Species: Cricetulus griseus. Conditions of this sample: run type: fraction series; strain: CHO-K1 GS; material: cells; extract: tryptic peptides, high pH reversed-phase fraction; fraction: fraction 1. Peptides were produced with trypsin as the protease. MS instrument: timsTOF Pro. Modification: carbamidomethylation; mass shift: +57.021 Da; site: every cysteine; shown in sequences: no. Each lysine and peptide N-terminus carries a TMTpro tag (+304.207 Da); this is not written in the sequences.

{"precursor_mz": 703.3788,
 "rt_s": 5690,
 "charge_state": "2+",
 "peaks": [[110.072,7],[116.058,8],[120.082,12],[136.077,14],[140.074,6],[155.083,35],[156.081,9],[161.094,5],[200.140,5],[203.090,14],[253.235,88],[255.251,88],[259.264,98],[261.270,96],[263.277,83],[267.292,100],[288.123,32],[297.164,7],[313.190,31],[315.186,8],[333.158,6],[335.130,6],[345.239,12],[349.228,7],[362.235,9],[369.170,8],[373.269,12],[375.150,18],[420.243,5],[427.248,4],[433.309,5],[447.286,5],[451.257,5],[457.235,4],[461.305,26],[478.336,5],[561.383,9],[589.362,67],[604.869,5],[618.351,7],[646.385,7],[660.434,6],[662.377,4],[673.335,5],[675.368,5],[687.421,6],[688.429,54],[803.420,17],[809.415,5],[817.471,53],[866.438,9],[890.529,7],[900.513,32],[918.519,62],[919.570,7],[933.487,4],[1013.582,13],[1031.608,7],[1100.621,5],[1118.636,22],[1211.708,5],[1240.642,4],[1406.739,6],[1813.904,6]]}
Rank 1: GVQVETISPGD
How sure: near certain, 99%
PTMs: only the fixed ones
Mass error: +0.7 ppm
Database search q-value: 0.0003
Order not shown by the fragments: P9-D11
Identified fragments:
589.362 → b3
918.519 → b6
688.429 → b4
817.471 → b5
900.513 → b6-18
461.305 → b2
1118.636 → b8
375.150 → y4
362.235 → b1
1031.608 → b7
890.529 → a6
660.434 → a4
433.309 → a2
1100.621 → b8-18